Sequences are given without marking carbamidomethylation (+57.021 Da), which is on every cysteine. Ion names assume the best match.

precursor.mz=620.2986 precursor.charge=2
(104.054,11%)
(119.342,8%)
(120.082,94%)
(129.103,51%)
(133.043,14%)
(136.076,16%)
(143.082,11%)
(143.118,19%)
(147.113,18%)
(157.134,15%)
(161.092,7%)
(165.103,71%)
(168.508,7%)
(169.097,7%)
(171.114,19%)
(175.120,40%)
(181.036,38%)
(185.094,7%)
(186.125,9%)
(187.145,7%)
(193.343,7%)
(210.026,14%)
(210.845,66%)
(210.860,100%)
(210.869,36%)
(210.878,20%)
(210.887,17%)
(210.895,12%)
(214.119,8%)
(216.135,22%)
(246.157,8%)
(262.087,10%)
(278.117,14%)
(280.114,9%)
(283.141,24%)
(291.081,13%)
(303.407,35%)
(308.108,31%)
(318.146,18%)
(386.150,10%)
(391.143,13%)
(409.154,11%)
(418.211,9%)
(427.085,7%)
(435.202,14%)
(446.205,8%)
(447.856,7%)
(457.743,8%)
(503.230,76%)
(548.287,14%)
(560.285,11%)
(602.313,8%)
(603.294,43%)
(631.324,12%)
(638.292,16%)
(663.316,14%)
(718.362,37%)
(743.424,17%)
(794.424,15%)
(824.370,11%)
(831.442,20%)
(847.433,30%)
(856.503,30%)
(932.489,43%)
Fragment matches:
imm. F	120.08
imm. C(cam)	133.04
y2	278.12
a2	280.11
b2	308.11
int. PAGC	386.15
b3-H2O	391.14
b3	409.15
y9-H2O²⁺	457.74
y5	503.23
y6	631.32
y7	718.36
y8	831.44
y9	932.49
Sequence: FCTISKPAGCV (0.99)
Mods: only the fixed ones | Precursor mass error: +3.1 ppm | Cleavages seen: 6 of 10 | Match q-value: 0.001

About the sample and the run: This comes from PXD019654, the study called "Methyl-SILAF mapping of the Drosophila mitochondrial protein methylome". The sample analysed here came from Drosophila melanogaster. Cleavage enzyme: trypsin. Fragmentation was done with HCD.